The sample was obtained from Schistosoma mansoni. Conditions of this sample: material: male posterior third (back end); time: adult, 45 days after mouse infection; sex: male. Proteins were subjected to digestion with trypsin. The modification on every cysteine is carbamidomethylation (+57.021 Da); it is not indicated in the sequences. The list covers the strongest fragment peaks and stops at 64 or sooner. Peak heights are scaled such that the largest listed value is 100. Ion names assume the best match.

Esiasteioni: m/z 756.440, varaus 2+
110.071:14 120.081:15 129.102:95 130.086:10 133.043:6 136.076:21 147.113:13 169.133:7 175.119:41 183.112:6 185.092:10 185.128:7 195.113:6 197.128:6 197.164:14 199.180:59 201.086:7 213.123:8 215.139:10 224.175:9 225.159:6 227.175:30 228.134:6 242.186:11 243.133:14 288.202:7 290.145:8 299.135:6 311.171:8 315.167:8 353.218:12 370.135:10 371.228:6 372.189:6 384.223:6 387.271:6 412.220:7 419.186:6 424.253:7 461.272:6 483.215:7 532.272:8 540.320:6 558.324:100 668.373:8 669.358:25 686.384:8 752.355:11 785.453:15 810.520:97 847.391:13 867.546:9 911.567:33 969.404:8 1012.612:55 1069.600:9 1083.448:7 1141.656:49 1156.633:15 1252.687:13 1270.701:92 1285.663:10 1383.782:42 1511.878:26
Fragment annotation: y1 (175.119), b2-H2O (224.175), b2-NH3 (225.159), b2 (242.186), y2 (288.202), internal PVN (311.171), b3-H2O (353.218), b3 (371.228), y3 (387.271), internal TPVN (412.220), internal PVNI (424.253), y7 (810.520), y8 (911.567), y9 (1012.612), y10 (1141.656), y11-H2O (1252.687), y11 (1270.701), y12 (1383.782), parent (1511.878)
Proposed sequence: KLEETTPVNIVLR
Estimated confidence: confident
Close rivals: -
PTMs: none; Elemental formula: C67H118N18O21; Intensity explained: 44%; Bonds covered: 9 of 12; Protein match: PDZ domain-containing protein (A0A3Q0KF90); Protein positions: 84-96; Taxon: Schistosoma mansoni; Neutral mass: 1510.865 Da; Residues the ladder does not order: P7-I10
Probably co-isolated: LLESGGGLVQPGGSLK, 2+, precursor 756.43. Ions: y1 (147.113), b2 (227.175), y5 (461.272), y6 (558.324), y7 (686.384), y8 (785.453), y12 (1069.600), y13 (1156.633)